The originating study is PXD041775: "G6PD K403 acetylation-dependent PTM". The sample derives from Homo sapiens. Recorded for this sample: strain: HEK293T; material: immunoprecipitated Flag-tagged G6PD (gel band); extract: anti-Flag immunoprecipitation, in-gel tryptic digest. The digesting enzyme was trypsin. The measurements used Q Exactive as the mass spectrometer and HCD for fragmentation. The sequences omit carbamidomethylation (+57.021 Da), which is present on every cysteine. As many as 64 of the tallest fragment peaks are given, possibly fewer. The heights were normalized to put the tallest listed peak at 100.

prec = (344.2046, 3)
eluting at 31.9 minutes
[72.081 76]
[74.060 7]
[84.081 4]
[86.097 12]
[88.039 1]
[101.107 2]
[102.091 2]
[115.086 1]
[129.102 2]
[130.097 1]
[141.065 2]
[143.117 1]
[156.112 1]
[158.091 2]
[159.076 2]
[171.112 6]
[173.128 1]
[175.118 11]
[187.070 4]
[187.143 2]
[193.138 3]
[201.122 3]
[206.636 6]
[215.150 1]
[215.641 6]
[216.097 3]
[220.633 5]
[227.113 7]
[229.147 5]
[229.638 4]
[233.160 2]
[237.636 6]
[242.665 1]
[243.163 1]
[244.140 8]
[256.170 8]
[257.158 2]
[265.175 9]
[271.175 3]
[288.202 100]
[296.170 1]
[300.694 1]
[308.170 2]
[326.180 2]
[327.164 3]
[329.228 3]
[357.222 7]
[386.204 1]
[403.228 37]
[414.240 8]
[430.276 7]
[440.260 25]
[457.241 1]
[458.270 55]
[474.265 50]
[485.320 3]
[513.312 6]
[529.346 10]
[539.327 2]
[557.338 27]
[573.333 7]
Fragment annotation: y1+ at 175.118, y2+ at 288.202, y3+ at 403.228, y4+ at 474.265, y4++ at 237.636, y5+ at 573.333, b2+ at 244.140, b3+ at 357.222, b4+ at 458.270, b4++ at 229.638, b5+ at 557.338, y1-NH3+ at 158.091, y2-NH3+ at 271.175, y3-NH3+ at 386.204, y4-NH3+ at 457.241, b2-NH3+ at 227.113, b4-H2O+ at 440.260, b4-H2O++ at 220.633, b5-H2O+ at 539.327, a3+ at 329.228, a4+ at 430.276, a5+ at 529.346, VA-CO internal at 143.117, AD-CO internal at 159.076, VA internal at 171.112, TV-CO internal at 173.128, AD internal at 187.070, TV internal at 201.122, imm. V at 72.081, imm. T at 74.060, imm. L/I at 86.097, imm. D at 88.039
Top candidate: SRLTVADIR, firm, 99%
Calculated mass: 1029.5931 Da
Mass error: -1.1 ppm
Matched intensity: 84%
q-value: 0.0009
From protein: Glucose-6-phosphate 1-dehydrogenase (G6PD, P11413)
Location: 73-81
Neutral mass: 1029.592 Da
Order not shown by the fragments: S1-R2